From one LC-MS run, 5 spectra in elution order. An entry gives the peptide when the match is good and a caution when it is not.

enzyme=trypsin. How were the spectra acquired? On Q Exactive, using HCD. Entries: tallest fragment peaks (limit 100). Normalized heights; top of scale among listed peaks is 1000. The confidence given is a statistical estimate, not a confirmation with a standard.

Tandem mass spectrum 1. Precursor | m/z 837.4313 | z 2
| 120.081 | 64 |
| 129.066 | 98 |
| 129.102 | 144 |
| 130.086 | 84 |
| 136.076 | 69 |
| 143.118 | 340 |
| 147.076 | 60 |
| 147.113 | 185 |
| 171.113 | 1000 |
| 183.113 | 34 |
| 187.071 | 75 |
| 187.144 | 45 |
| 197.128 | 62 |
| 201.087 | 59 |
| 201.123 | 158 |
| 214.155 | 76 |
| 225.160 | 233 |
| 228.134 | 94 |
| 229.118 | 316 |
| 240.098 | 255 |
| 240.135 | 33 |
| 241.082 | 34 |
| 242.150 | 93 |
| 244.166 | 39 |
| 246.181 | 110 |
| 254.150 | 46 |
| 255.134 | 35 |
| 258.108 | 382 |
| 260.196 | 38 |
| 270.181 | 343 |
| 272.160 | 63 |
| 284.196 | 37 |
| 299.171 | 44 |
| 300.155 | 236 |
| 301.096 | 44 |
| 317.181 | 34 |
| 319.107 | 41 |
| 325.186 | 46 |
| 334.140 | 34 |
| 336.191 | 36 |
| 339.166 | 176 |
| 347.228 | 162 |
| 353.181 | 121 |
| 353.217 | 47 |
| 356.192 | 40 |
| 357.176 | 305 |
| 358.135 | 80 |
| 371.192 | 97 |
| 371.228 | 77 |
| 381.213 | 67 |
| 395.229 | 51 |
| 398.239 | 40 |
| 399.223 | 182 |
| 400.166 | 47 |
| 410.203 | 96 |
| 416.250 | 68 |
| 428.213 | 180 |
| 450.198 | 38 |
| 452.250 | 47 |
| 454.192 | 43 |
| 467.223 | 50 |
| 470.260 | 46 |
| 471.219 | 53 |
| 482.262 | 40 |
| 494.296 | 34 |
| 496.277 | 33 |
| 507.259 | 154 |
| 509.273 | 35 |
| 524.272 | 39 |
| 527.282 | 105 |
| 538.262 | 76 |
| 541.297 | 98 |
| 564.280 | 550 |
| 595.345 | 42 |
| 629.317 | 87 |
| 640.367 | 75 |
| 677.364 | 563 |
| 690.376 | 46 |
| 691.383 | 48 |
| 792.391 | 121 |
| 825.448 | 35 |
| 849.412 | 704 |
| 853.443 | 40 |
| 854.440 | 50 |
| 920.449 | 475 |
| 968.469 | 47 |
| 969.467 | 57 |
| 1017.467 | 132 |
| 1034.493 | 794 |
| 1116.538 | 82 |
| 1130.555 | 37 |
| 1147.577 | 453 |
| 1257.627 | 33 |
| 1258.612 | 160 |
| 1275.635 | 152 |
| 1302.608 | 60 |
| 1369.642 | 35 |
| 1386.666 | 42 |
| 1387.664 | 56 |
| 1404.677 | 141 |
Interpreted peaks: none made
Ranked matches: unidentified

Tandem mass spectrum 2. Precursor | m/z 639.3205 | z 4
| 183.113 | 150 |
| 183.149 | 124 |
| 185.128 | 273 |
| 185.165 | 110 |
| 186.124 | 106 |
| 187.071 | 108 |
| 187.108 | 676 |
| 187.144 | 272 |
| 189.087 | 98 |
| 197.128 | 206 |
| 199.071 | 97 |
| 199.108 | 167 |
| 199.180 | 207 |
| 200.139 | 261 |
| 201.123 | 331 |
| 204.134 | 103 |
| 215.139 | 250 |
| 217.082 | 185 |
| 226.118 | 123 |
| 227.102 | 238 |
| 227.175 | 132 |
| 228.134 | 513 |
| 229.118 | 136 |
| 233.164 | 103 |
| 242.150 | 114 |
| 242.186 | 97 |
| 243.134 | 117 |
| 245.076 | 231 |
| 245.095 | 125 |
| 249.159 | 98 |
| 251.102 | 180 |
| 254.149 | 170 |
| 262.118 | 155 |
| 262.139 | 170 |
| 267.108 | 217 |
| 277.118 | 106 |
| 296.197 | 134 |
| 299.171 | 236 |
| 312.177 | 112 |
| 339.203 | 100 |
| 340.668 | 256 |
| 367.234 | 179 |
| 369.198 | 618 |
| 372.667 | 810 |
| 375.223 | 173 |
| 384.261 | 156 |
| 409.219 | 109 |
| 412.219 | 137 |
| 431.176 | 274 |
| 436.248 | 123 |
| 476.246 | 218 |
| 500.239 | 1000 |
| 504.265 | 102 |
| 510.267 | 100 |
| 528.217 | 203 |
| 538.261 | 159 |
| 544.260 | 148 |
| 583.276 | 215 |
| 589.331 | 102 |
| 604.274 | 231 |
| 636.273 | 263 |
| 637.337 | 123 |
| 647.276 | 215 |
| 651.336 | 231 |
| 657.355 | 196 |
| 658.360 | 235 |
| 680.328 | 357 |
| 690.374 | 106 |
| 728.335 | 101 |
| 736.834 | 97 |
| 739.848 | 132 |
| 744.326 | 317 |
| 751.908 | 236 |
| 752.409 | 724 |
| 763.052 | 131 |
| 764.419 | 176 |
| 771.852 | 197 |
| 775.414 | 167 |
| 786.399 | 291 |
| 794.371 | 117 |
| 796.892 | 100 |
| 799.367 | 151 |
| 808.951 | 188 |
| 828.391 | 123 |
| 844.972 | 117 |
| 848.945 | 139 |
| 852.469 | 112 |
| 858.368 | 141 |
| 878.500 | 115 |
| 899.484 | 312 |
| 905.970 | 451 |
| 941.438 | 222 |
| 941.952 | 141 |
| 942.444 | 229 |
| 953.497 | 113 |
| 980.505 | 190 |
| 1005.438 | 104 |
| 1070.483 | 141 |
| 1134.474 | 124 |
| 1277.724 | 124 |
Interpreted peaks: y2 +HR at 312.18; y3 +G at 369.20; y4 +M at 500.24; y5 +M[Oxidation] at 647.28; y6 +P at 744.33; y6 2+ at 372.67; y7 +N at 858.37; y8 +F at 1005.44; y9 +E at 1134.47; y10 2+ +H at 636.27; b2 +TV at 201.12; y5-CH4SO at 583.28; y6-CH4SO at 680.33; y6-CH4SO 2+ at 340.67; y7-CH4SO at 794.37; y8-CH4SO at 941.44; y9-CH4SO at 1070.48; y10-CH4SO 2+ at 604.27; b2-H2O at 183.11; internal HEFN at 528.22; y8-CH4SO 13C at 942.44
Ranked matches:
- TVEQ[Deamidated]IKAIIDGLHEFNPM[Oxidation]MGHR selected as M+1 (50%)
- TVEQIKAIIDGLHEFNPM[Oxidation]MGHR selected as M+2 (40%)
A deamidated peptide is hard to tell from a heavier isotope of the unmodified one.

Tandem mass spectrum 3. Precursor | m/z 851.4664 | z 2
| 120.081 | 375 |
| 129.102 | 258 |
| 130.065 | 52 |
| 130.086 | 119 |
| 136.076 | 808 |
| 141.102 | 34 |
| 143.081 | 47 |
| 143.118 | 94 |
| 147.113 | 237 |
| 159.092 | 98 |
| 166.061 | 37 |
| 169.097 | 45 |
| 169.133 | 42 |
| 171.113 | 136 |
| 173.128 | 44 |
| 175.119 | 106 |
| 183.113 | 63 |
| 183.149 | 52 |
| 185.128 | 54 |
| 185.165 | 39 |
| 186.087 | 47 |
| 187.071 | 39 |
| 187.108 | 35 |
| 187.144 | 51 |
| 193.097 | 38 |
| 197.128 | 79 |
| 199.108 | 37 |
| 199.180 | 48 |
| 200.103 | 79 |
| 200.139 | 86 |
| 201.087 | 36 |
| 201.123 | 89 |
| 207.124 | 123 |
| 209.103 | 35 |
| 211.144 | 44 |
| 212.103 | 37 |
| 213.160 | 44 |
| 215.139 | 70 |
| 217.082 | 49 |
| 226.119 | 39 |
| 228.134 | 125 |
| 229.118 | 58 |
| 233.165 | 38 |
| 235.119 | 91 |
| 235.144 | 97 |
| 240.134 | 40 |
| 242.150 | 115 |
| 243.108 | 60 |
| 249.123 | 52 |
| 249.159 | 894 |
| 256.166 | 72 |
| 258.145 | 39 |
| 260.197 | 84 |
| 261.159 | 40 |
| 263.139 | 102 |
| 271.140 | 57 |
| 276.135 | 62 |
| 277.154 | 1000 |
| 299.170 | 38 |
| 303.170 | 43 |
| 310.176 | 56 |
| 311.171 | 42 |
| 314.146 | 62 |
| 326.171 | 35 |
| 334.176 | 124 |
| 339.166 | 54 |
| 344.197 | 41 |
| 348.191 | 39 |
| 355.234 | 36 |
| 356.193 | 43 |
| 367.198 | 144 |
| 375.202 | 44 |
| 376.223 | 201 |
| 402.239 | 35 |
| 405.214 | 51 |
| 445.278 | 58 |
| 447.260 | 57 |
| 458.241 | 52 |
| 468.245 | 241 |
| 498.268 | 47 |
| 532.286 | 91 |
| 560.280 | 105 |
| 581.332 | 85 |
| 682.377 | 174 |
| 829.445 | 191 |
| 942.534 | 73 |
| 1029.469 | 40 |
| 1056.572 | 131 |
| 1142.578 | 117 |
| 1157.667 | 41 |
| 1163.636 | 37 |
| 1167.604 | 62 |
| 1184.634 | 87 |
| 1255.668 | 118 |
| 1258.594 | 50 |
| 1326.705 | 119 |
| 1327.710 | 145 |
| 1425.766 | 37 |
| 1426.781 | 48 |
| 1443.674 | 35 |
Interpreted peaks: y1 +K at 147.11; y2 +Y at 310.18; y3 +G at 367.20; y4 +T at 468.25; y5 +I at 581.33; y6 +T at 682.38; y7 +F at 829.45; y8 +L at 942.53; y9 +N at 1056.57; y10 +Q at 1184.63; y11 +A at 1255.67; y12 +A at 1326.71; y13 +V at 1425.77; b2 +LY at 277.15; b3 +V at 376.22; b4 +A at 447.26; y1-H2O at 129.10; y1-NH3 at 130.09; y10-NH3 at 1167.60; a2 at 249.16; internal AA at 143.08; internal VA-CO at 143.12; internal VA at 171.11; internal TI-CO at 187.14; internal TI-H2O at 197.13; internal AQ at 200.10; internal NL-CO at 200.14; internal TI at 215.14; internal NL at 228.13; internal LF-CO at 233.17; internal YV-CO at 235.14; internal VAA at 242.15; internal QN at 243.11; internal FT at 249.12; internal LF at 261.16; internal YV at 263.14; internal AAQ at 271.14; internal AQN at 314.15; internal YVA at 334.18; internal QNL at 356.19; internal NLF at 375.20; internal YVAA at 405.21; imm. F at 120.08; imm. Y at 136.08; y12 13C at 1327.71; y13 13C at 1426.78
Ranked matches:
- LYVAAQNLFTITGYK (75%)

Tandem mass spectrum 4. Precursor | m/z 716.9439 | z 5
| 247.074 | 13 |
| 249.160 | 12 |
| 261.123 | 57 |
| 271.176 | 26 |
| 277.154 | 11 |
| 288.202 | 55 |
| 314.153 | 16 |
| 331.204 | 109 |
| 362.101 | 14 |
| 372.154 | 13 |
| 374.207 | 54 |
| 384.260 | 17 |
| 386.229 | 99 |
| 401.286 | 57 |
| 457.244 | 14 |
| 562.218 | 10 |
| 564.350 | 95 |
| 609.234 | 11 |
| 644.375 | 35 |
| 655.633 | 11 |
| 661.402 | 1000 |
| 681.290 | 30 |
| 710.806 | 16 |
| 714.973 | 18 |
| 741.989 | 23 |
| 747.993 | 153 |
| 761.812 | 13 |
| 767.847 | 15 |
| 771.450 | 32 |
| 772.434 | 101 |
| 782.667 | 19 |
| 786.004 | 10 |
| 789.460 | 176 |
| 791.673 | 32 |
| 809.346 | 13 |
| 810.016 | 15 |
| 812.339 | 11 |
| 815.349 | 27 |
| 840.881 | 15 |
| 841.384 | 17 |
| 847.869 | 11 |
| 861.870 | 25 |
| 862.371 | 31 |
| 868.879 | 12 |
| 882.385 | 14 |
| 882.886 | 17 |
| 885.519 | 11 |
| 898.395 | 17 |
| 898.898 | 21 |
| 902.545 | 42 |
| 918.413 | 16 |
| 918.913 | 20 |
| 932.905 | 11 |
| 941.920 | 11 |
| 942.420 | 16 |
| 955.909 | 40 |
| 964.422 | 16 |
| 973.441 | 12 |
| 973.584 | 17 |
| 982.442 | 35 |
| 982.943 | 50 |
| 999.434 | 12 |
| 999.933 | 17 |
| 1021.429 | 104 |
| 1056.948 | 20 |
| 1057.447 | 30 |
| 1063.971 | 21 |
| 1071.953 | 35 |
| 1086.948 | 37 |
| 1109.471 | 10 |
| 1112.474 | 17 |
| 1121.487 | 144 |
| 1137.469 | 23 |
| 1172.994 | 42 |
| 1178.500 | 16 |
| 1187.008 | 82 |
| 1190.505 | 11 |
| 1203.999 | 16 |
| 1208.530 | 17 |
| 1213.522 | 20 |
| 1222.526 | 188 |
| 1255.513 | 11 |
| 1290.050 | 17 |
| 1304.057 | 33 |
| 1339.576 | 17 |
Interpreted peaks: y2 +LR at 288.20; y3 +L at 401.29; y4 +Y at 564.35; y5 +P at 661.40; y5 2+ at 331.20; y6 +Q at 789.46; y7 +I at 902.55; y8 +A at 973.58; b5 at 562.22; b15 2+ at 861.87; b16 2+ +I at 918.41; b17 2+ +Q at 982.44; b18 2+ +Y at 1063.97; b19 2+ +D at 1121.49; b19 3+ at 747.99; b20 2+ +M at 1187.01; b20 3+ at 791.67; b21 2+ +A at 1222.53; b21 3+ at 815.35; b22 2+ +Y at 1304.06; b23 2+ +A at 1339.58; y2-NH3 at 271.18; y3-NH3 at 384.26; y5-NH3 at 644.38; y6-NH3 at 772.43; y7-NH3 at 885.52; b3-H2O at 314.15; b17-H2O 2+ at 973.44; b19-H2O 2+ at 1112.47; b20-NH3 2+ at 1178.50; b21-H2O 2+ at 1213.52; internal MD at 247.07; internal YL-CO at 249.16; internal PY at 261.12; internal YL at 277.15; internal MDD at 362.10; internal PYL at 374.21; b15 2+ 13C at 862.37; b16 2+ 13C at 918.91; b17 2+ 13C at 982.94
Ranked matches:
- VTMDDFLTAHHEMGHIQYDMAYAIQPYLLR selected as M+1 (99%)
Mods: none | Formula: C161H239N41O46S3 | Share of listed intensity explained: 74% | Cleavages seen: 15 of 29

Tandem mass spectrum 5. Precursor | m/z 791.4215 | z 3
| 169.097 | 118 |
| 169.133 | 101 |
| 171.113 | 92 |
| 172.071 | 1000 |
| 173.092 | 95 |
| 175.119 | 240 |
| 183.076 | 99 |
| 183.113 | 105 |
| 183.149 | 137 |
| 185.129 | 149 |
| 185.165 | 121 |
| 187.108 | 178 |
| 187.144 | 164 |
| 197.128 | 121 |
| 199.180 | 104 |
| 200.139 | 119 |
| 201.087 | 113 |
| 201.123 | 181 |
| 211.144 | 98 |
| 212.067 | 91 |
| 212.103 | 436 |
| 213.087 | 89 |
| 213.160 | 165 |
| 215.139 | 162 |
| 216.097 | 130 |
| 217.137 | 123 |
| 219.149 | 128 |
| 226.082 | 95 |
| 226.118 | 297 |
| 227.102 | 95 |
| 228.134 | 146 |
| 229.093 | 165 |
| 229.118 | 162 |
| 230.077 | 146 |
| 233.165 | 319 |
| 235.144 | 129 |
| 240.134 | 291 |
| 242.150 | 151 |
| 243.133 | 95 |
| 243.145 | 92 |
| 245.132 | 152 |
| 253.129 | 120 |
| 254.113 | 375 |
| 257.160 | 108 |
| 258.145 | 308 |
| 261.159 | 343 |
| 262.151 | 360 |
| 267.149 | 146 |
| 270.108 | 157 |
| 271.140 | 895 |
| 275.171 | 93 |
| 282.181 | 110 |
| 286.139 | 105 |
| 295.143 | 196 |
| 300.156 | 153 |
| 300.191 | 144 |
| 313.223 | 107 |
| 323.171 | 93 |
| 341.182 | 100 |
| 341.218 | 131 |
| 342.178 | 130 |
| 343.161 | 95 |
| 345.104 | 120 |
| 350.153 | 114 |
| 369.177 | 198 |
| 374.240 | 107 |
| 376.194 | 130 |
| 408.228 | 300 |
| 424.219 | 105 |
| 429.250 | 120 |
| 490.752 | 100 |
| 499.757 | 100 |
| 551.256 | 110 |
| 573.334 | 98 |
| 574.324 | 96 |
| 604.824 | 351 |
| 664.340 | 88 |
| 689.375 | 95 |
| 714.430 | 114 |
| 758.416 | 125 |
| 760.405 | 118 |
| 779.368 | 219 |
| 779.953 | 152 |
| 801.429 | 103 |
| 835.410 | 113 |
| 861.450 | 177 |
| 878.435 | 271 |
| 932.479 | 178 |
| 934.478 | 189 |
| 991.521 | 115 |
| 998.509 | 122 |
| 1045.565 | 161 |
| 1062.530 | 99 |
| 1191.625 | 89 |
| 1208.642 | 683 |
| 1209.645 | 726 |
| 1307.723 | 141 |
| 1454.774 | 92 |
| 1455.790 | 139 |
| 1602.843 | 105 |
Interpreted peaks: y2 +QK at 275.17; y3 +V at 374.24; y5 +AE at 574.32; y6 +W at 760.41; y7 +T at 861.45; y8 +H at 998.51; y8 2+ at 499.76; y10 +PL at 1208.64; y10 2+ at 604.82; y11 +V at 1307.72; y12 +F at 1454.77; y13 2+ +F at 801.43; b2 +NG at 172.07; b3 +V at 271.14; y2-H2O at 257.16; y2-NH3 at 258.15; y8-H2O 2+ at 490.75; y10-NH3 at 1191.63; b3-H2O at 253.13; b3-NH3 at 254.11; a3 at 243.15; internal SVL-H2O at 282.18; internal GVE at 286.14; internal VEA at 300.16; internal SVL at 300.19; internal LFF at 408.23; y10 13C at 1209.65; y12 13C at 1455.79
Ranked matches:
- NGVEASVLFFVPLHTWAEVQK selected as M+1 (99%)
Mods: none | Formula: C112H167N27O30 | Share of listed intensity explained: 39% | Cleavages seen: 12 of 20